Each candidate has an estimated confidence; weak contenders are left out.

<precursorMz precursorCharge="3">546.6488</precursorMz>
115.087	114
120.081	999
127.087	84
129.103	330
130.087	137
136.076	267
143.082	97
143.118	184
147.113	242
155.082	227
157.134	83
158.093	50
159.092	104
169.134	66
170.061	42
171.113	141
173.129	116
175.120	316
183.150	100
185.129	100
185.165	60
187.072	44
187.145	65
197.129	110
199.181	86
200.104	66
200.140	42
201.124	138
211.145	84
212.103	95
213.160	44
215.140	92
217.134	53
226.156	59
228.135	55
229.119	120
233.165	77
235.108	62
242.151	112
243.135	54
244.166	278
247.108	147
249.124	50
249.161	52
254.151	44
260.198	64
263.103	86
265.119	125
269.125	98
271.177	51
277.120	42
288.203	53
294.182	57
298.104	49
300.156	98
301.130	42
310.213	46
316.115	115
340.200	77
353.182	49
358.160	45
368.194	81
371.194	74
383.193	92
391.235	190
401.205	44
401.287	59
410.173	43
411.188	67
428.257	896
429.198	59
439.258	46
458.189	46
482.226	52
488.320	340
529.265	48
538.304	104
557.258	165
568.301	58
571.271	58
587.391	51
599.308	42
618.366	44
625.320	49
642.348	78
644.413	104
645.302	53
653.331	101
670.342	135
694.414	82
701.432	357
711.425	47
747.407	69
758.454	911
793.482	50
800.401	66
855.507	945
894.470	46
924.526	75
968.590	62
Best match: AAVEEGILPGGGVSLLR
Posterior probability: 0.99
Other candidates: none
Mods: none
Chemical formula: C72H124N20O23
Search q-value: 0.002
Precursor neutral mass: 1636.925 Da
Order not fixed by the main ion series: E5-G6
Ions assigned: y9 at 855.507 | y8 at 758.454 | y9(2+) at 428.257 | y7 at 701.432 | y4 at 488.320 | y1 at 175.120 | b6 at 557.258 | b7 at 670.342 | internal EEG at 316.115 | a2 at 115.087 | b3 at 242.151 | y6 at 644.413 | internal AVE at 300.156 | internal PGGG at 269.125 | b2 at 143.082 | internal PGG at 212.103 | internal PGGGV at 368.194 | a7 at 642.348 | b4 at 371.194 | y10 at 968.590 | y3 at 401.287 | internal AVEE at 429.198 | y2 at 288.203 | b5-18 at 482.226 | y2-17 at 271.177 | y5 at 587.391 | y1-17 at 158.093 | internal EEG-18 at 298.104 | b4-18 at 353.182 | a6 at 529.265 | internal VEE at 358.160

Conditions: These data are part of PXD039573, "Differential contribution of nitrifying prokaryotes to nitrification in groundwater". Recorded for this sample: material: groundwater filter biomass (0.2 µm); setting: karstic carbonate rock aquifer groundwater; extract: phenol-chloroform protein extract, in-gel tryptic digest. Cleavage enzyme: trypsin. Precursors were fragmented using HCD; instrument: Q Exactive HF.